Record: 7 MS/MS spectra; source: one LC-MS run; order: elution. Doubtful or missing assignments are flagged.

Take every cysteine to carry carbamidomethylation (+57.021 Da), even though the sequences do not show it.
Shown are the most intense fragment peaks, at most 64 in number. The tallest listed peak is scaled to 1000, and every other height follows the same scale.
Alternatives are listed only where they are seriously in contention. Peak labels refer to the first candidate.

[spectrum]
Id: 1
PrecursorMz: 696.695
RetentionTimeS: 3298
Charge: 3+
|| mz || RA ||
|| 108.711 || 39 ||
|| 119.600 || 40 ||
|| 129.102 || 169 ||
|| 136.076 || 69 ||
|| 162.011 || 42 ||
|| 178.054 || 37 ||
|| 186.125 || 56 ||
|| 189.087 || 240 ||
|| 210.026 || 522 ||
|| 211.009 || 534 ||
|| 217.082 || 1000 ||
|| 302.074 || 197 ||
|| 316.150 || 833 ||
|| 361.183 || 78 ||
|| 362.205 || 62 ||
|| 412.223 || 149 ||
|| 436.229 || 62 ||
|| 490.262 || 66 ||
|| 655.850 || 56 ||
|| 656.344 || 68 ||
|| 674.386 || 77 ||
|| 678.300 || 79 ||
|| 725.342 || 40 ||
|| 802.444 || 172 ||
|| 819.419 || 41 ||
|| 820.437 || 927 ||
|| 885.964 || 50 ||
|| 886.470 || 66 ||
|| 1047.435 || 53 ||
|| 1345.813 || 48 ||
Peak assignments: 217.082 b_2+ | 820.437 y_16++ | 316.150 b_3+ | 189.087 a_2+ | 802.444 y_8+ | 129.102 y_1-H2O+ | 412.223 internal PADK | 674.386 y_7+ | 886.470 y_17++ iso1 | 490.262 y_5+ | 362.205 y_4+ | 186.125 y_2-H2O+ | 885.964 y_17++
Suggested sequence: SEVMPADKAQNIQALQASGK via the M+2 peak
Confidence in the match: high

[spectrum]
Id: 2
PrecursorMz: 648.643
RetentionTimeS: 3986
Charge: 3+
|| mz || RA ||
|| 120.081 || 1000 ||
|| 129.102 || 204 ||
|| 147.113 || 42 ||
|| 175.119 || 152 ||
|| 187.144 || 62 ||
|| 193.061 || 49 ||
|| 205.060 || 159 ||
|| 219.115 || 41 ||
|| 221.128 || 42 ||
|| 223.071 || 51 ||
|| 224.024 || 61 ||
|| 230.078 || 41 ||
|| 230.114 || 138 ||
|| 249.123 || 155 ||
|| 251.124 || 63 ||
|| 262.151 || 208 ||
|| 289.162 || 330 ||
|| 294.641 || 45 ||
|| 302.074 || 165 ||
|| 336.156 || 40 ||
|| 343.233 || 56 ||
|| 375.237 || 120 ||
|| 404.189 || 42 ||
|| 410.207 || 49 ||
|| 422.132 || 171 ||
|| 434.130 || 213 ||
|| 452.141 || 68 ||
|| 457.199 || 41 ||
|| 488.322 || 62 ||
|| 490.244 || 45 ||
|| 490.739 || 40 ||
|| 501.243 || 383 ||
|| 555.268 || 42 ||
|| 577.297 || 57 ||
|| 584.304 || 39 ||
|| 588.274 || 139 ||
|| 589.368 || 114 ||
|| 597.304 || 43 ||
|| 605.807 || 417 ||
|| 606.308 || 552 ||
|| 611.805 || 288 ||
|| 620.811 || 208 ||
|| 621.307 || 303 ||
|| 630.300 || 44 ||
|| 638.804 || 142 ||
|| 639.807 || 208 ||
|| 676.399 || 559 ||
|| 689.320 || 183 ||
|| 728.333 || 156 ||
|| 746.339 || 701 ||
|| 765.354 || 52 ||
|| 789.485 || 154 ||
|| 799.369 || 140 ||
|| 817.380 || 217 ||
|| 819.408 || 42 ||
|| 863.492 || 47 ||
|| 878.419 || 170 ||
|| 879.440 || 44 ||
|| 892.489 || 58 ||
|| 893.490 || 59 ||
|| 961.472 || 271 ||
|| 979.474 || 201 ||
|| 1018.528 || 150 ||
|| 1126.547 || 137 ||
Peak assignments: 120.081 imm. F | 746.339 y_7+ | 501.243 y_4+ | 289.162 y_2+ | 961.472 b_9-H2O+ | 817.380 y_8+ | 979.474 b_9+ | 689.320 y_6+ | 878.419 b_8+ | 728.333 y_7-H2O+ | 249.123 internal FT | 175.119 y_1+ | 799.369 y_8-H2O+ | 588.274 y_5+ | 230.114 internal AGT | 1126.547 b_10+ | 251.124 y_4++ | 294.641 y_5++ | 490.244 b_9++ | 555.268 b_10-NH3++ | 404.189 y_3+ | 221.128 internal FT-CO | 219.115 internal FA | 230.078 internal DN | 336.156 y_6-H2O++
Suggested sequence: KSFTEN(+0.98)GLTFAGTSPDNR via the M+1 peak
Confidence in the match: high

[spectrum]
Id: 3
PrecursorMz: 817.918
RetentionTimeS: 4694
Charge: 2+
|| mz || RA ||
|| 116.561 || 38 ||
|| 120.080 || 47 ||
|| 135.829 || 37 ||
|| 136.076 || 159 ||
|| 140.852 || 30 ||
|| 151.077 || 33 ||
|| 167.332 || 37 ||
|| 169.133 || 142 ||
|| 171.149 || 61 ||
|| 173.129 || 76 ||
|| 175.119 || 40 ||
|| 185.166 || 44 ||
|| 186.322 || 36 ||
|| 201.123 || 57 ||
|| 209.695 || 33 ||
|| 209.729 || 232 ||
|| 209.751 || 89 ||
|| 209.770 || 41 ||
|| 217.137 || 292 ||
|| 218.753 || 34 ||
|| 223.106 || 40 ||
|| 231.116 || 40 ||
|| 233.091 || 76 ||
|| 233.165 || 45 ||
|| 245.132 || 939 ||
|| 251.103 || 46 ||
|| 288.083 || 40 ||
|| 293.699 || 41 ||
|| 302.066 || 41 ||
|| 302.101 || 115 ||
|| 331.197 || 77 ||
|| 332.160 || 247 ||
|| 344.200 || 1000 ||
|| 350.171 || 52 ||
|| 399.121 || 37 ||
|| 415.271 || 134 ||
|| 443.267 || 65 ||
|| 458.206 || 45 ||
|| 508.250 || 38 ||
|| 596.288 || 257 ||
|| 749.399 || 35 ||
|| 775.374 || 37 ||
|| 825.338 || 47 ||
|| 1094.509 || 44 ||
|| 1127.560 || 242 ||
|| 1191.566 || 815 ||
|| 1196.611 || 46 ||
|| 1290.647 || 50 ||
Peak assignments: 344.200 b_3+ | 245.132 b_2+ | 1191.566 y_10+ | 217.137 a_2+ | 596.288 y_10++ | 415.271 a_4+ | 173.129 internal LS-CO | 443.267 b_4+ | 201.123 internal LS | 1290.647 y_11+ | 1094.509 y_9+ | 231.116 internal MV | 175.119 y_1+ | 508.250 y_4+
Suggested sequence: IMVVPTNEELSM(+15.99)VR via the M+1 peak
Confidence in the match: high

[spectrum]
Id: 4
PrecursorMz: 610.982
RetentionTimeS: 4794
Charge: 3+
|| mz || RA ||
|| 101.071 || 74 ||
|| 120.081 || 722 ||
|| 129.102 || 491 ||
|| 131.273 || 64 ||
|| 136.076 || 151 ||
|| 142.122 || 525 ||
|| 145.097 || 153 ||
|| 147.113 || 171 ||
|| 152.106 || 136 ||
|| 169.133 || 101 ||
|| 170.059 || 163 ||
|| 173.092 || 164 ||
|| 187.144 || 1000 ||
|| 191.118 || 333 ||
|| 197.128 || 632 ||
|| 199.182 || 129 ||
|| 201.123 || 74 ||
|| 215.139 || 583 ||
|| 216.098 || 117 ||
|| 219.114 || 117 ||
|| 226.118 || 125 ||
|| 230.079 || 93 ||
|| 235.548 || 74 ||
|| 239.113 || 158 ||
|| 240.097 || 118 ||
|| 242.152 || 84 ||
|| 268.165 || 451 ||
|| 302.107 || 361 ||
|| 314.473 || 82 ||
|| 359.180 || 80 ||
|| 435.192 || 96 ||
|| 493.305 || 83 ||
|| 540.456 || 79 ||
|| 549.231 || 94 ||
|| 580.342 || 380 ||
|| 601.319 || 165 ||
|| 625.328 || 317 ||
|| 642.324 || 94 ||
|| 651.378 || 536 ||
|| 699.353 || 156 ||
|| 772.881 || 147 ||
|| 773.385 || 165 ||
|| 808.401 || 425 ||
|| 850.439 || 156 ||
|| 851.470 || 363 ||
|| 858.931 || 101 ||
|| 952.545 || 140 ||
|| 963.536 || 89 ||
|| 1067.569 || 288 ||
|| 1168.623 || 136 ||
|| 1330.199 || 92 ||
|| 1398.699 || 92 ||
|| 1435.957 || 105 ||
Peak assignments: 187.144 a_2+ | 120.081 imm. F | 197.128 b_2-H2O+ | 215.139 b_2+ | 651.378 y_6+ | 129.102 y_1-H2O+ | 268.165 b_3-H2O+ | 808.401 y_15++ | 580.342 y_5+ | 191.118 internal AF-CO | 1067.569 y_10+ | 147.113 y_1+ | 773.385 y_14++ iso1 | 173.092 internal TA | 699.353 y_13++ | 145.097 internal TA-CO | 772.881 y_14++ | 952.545 y_9+ | 1168.623 y_11+ | 219.114 internal AF | 216.098 internal NT | 858.931 y_16++ | 230.079 internal DN | 493.305 y_4+ | 201.123 internal SL
Suggested sequence: LTAFDNTDTSLASAFKK via the M+1 peak
Confidence in the match: very high

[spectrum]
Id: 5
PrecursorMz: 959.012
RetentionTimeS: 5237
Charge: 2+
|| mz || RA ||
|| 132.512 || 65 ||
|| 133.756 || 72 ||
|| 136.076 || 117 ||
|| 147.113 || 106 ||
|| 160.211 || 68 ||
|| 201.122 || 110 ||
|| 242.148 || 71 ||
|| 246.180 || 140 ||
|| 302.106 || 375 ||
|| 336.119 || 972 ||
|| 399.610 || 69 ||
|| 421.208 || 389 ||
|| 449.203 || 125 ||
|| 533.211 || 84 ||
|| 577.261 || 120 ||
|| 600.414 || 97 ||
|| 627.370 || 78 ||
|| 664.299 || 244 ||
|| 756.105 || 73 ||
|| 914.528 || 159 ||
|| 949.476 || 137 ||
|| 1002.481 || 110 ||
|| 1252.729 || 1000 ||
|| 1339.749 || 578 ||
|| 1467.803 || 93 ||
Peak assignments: 1252.729 y_11+ | 336.119 b_3+ | 1339.749 y_12+ | 421.208 a_4+ | 664.299 b_6+ | 914.528 y_8+ | 246.180 y_2+ | 449.203 b_4+ | 577.261 b_5+ | 136.076 imm. Y | 1002.481 b_9+ | 147.113 y_1+ | 600.414 y_5+ | 1467.803 y_13+ | 242.148 internal IQ
Suggested sequence: YGDIQSPQINAEQILVK via the M+1 peak
Confidence in the match: very high

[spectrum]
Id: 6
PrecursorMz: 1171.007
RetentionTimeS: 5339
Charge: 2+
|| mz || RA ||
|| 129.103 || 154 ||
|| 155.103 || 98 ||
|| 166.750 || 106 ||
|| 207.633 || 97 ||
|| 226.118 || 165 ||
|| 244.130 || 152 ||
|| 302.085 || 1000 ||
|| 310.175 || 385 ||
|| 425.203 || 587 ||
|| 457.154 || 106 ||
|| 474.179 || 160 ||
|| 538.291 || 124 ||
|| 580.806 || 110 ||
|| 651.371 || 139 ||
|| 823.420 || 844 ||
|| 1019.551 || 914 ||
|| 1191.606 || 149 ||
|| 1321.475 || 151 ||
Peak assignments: 1019.551 y_9+ | 823.420 y_7+ | 425.203 y_3+ | 310.175 y_2+ | 474.179 b_5+ | 244.130 internal DK | 1321.475 b_15+ | 1191.606 y_11+ | 651.371 y_5+ | 538.291 y_4+ | 457.154 b_5-NH3+
Suggested sequence: MGGNNN(+0.98)GGGSSNTGDPVGDLIDKY via the M+1 peak
Confidence in the match: moderate
Other contenders: MGGNNNGGGSSN(+0.98)TGDPVGDLIDKY via the M+1 peak (very low)

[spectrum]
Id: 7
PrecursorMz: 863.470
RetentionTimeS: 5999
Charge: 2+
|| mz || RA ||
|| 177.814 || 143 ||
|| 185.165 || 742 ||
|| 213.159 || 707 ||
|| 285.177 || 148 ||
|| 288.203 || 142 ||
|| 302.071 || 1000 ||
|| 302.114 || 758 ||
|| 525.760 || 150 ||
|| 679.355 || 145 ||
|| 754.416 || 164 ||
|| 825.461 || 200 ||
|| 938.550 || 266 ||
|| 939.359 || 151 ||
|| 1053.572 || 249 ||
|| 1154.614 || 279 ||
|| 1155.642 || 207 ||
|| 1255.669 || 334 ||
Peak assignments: 185.165 a_2+ | 213.159 b_2+ | 1255.669 y_10+ | 1154.614 y_9+ | 938.550 y_7+ | 1053.572 y_8+ | 825.461 y_6+ | 288.203 y_2+
Suggested sequence: LVEQTTDINLYFIR via the M+1 peak
Confidence in the match: very high

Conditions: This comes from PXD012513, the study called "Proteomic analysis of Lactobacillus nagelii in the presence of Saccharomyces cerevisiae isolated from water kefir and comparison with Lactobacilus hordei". The sample: organism: Liquorilactobacillus hordei; strain: TMW 1.1822; material: whole culture cells; treatment: none (single culture); time: 10 hour; medium: water kefir medium. Digestion was done with trypsin. Acquired on Q Exactive HF with HCD.